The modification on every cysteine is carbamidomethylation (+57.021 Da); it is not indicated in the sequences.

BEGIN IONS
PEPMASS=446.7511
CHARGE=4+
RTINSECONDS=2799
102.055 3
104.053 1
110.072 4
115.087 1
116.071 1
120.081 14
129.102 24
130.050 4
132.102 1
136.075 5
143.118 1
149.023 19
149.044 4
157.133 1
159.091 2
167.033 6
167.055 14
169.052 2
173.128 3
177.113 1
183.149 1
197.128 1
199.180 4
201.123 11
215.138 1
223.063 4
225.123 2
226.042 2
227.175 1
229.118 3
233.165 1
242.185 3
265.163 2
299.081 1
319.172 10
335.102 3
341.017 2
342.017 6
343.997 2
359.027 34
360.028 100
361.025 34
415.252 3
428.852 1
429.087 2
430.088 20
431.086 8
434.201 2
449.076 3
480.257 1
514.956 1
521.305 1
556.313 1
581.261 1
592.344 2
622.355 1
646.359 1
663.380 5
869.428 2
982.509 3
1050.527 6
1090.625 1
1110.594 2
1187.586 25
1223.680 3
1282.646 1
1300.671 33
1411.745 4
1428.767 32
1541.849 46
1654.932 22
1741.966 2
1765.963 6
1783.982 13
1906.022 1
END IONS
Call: [+42.0106]-SILKIHAREIFDSRG
Conf.: 0.99
Molecular formula: C79H130N24O23 | Error: +0.7 ppm | Share of listed intensity explained: 38% | Cleavages seen: 10 of 14 | Organism: Homo sapiens
Labelled peaks:
* 1541.849 = y13+
* 1300.671 = y11+
* 1428.767 = y12+
* 1187.586 = y10+
* 1654.932 = y14+
* 120.081 = imm. F
* 1783.982 = precursor+
* 319.172 = y3+
* 1050.527 = y9+
* 110.072 = imm. H
* 1411.745 = y12-NH3+
* 130.050 = b1+
* 102.055 = a1+
* 434.201 = y4+
* 225.123 = b2-H2O+
* 581.261 = y5+
* 215.138 = a2+
* 1090.625 = b9+

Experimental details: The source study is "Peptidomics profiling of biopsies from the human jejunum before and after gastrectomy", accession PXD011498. Material from Homo sapiens was analysed. Biopsies were homogenised in 6 M guanidine HCl, proteins were precipitated with 80% acetonitrile, and peptides were cleaned by HLB micro-elution SPE, then reduced and alkylated. Nano/normal-flow LC-MS/MS ran on a Q Exactive Plus with data-dependent acquisition; peptides were identified in Peaks. Sample details: material: jejunum biopsy tissue; extract: peptides, guanidine HCl homogenate, acetonitrile precipitation, HLB solid phase extraction, reduced and alkylated. Undigested sample; no protease applied.